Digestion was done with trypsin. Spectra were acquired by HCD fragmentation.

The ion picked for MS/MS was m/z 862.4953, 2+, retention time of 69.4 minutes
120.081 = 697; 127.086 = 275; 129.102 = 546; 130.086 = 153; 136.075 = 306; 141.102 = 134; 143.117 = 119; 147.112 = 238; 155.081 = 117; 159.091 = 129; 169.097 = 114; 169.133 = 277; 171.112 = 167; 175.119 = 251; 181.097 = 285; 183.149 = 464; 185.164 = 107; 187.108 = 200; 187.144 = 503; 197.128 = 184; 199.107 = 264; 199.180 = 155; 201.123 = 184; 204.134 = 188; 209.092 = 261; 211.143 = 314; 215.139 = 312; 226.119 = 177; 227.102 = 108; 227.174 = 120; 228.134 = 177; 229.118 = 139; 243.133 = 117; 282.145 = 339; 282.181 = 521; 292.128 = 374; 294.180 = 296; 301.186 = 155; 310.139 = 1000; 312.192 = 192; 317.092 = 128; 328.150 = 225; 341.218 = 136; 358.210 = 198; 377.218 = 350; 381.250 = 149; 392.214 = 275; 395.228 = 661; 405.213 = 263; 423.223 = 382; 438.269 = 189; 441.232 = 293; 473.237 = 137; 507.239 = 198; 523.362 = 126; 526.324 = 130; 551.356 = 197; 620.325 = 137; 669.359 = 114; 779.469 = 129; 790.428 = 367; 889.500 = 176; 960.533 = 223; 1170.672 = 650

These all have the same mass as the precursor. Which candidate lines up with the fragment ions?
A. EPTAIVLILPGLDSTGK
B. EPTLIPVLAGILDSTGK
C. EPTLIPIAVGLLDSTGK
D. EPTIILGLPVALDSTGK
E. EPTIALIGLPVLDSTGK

Best fit: C

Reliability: 99%
Annotation:
y1-H2O	129.102
y1-NH3	130.086
y1	147.112
y2-NH3	187.108
a2	199.107
y2	204.134
b2-H2O	209.092
b2	227.102
internal AVG	228.134
internal PIA	282.181
internal PTL-H2O	294.180
b3-H2O	310.139
internal PTL	312.192
b3	328.150
internal IAVG	341.218
internal PIAV	381.250
y4	392.214
b4-H2O	423.223
internal PIAVG	438.269
b4	441.232
y5	507.239
internal PIAVGL	551.356
y6	620.325
y8	790.428
y9	889.500
y10	960.533
y12	1170.672